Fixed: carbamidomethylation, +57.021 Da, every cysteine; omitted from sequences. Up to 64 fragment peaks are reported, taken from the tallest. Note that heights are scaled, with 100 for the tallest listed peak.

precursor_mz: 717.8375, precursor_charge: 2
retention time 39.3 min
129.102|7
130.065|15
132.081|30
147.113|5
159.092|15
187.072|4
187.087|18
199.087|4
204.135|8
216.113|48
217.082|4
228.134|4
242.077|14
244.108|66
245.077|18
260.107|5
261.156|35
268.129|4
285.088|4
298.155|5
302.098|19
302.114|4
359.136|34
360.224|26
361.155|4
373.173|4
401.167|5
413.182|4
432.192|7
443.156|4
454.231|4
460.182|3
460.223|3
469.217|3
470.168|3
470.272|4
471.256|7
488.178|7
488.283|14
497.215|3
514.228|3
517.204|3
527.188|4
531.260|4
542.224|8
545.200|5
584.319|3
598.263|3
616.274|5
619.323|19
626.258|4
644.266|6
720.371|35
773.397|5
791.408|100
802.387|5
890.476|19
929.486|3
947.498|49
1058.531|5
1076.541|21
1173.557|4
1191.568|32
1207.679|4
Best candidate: GWDEGVATMQVGGK
ID confidence: 0.99
Modifications: none; Calculated mass: 1433.6609 Da; Mass error: -0.3 ppm; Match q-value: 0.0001; Taxon: Synechocystis sp.; Measured neutral mass: 1433.660 Da; Order not fixed by the main ion series: G1-W2
Peak annotations:
129.102  y1-H2O
147.113  y1
159.092  Imm-W
187.072  internal EG
204.135  y2
216.113  a2
217.082  internal DE-CO
228.134  internal QV
244.108  b2
245.077  internal DE
260.107  internal MQ
261.156  y3
302.098  internal DEG
302.114  internal WD
359.136  b3
360.224  y4
361.155  internal TMQ
401.167  internal DEGV
432.192  internal ATMQ
460.182  a4
460.223  internal TMQV
470.168  b4-H2O
471.256  y5-NH3
488.178  b4
488.283  y5
517.204  a5
527.188  b5-H2O
545.200  b5
616.274  a6
619.323  y6
626.258  b6-H2O
644.266  b6
720.371  y7
773.397  y8-H2O
791.408  y8
890.476  y9
929.486  y10-H2O
947.498  y10
1058.531  y11-H2O
1076.541  y11
1173.557  y12-H2O
1191.568  y12

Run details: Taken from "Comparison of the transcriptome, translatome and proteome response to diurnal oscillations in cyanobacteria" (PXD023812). Derived from Synechocystis sp. PCC 6803 substr. GT-I. Conditions of this sample: strain: PCC 6803 substrain GT-I; material: cells; medium: BG-11; setting: turbidostat photobioreactor, artificial day-night light regime, 7% CO2. The digesting enzyme was trypsin. Acquisition: HCD on Q Exactive HF.